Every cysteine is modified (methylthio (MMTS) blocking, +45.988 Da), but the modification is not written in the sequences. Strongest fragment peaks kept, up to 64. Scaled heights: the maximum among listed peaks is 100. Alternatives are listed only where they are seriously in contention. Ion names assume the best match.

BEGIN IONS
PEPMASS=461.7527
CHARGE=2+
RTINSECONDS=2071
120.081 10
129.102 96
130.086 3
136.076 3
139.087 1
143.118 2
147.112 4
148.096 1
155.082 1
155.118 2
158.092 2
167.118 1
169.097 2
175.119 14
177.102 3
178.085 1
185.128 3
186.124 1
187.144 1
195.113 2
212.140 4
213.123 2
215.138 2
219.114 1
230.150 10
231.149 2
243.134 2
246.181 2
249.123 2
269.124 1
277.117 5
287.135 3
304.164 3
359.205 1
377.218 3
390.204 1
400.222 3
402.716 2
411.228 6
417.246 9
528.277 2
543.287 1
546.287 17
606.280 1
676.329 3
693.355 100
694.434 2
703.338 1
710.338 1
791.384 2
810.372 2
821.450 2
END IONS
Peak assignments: 175.119 -> y1, 304.164 -> y2, 417.246 -> y3, 546.287 -> y4, 693.355 -> y5, 821.450 -> y6, 411.228 -> y6(2+), 230.150 -> b2, 377.218 -> b3, 158.092 -> y1-17, 287.135 -> y2-17, 400.222 -> y3-17, 528.277 -> y4-18, 676.329 -> y5-17, 402.716 -> y6-17(2+), 212.140 -> b2-18, 213.123 -> b2-17, 359.205 -> b3-18, 215.138 -> EI-28 internal, 243.134 -> EI internal, 249.123 -> FE-28 internal, 277.117 -> FE internal, 390.204 -> FEI internal, 120.081 -> immonium F
Candidates: {"TKFEIER": "99%"}
Mods: none
Calculated monoisotopic mass: 921.4920 Da
Precursor error: -1.2 ppm
Explained intensity: 59%
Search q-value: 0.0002
Source protein: ATP-dependent RNA helicase (AXG93_4875s1170, A0A176WML7)
Residues: 113-119
Species: Marchantia polymorpha
Residues the ladder does not order: none

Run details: Derived from Marchantia polymorpha. Protease used: trypsin. Peptides were fragmented with HCD and the spectra were recorded on Orbitrap Exploris 480.